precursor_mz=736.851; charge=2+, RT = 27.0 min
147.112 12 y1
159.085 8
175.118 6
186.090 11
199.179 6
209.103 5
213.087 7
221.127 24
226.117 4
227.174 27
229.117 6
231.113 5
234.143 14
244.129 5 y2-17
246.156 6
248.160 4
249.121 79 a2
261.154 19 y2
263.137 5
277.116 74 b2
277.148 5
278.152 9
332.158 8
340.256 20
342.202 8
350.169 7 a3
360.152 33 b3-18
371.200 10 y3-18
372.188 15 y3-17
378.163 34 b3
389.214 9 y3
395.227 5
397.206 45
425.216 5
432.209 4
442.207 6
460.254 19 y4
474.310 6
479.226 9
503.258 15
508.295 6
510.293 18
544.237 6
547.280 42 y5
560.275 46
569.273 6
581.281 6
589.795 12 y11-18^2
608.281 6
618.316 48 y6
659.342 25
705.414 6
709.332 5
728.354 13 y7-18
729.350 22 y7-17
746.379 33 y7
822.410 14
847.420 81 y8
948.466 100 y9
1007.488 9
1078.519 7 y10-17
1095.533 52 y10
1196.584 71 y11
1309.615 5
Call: FETFTTQASAQNK (prob. 99%)
Elemental formula: C64H97N17O23
Matched intensity: 64%
Order not fixed by the main ion series: F1-E2

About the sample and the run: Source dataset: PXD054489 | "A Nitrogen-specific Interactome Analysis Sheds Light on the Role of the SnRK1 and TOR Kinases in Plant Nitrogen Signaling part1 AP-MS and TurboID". Sample organism: Arabidopsis thaliana. Conditions of this sample: strain: PSB-D cell culture; material: cell suspension culture cells. Protease used: trypsin. The instrument in this experiment was Q Exactive.